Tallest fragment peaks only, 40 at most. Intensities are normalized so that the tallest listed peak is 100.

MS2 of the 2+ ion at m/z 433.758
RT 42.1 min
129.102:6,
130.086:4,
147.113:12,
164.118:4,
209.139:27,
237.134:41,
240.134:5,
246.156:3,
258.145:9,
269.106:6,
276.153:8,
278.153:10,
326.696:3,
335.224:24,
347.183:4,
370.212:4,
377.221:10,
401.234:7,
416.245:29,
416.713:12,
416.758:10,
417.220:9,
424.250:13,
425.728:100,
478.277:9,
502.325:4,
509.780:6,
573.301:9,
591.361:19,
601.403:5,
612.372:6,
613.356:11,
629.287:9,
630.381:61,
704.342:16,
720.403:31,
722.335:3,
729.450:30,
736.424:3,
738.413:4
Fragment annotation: [(147.113, "y1"), (276.153, "y2"), (502.325, "y4"), (630.381, "y5"), (729.450, "y6"), (237.134, "b2"), (478.277, "b4"), (591.361, "b5"), (720.403, "b6"), (129.102, "y1-H2O"), (130.086, "y1-NH3"), (258.145, "y2-H2O"), (612.372, "y5-H2O"), (613.356, "y5-NH3"), (347.183, "b3-H2O"), (209.139, "a2")]
Sequence: HVQLLEK (confident)
Modified residues: none
Matched intensity: 48%
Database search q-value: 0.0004
Measured neutral mass: 865.501 Da

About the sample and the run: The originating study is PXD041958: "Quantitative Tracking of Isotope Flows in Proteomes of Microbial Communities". Sample details: organism: acid mine drainage microbial community; material: biofilm; time: time point 0; setting: laboratory bioreactor, 40 °C, aerobic. Digestion of the proteins employed trypsin. Instrument used: LTQ Orbitrap Velos. Fragmentation used: CID.